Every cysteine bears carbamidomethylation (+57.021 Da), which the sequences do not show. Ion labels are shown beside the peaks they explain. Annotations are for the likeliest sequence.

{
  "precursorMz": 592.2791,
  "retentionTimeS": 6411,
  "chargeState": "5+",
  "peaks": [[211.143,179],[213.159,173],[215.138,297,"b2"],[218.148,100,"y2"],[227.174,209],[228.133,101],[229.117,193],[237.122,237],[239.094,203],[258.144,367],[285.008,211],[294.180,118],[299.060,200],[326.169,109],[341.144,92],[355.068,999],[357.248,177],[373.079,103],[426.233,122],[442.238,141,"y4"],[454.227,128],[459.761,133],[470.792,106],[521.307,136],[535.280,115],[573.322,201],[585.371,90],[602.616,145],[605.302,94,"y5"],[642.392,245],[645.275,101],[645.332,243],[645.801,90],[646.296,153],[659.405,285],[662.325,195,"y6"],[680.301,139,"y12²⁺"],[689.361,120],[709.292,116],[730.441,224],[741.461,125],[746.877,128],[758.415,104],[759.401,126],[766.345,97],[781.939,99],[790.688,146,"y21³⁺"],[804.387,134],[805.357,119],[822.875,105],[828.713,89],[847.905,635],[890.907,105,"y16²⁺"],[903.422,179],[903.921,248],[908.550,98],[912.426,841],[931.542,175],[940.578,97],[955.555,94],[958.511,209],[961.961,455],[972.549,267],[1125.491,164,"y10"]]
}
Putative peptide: ITYPIDETMIHNGLPHDSNFGYSHAK 0.90
Mods: none; Explained intensity: 11%; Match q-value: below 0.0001; Organism: Sparus aurata

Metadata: Organism: Sparus aurata. Recorded for this sample: material: skin mucus; treatment: hypoxia. The digest was prepared with trypsin. Run on Q Exactive.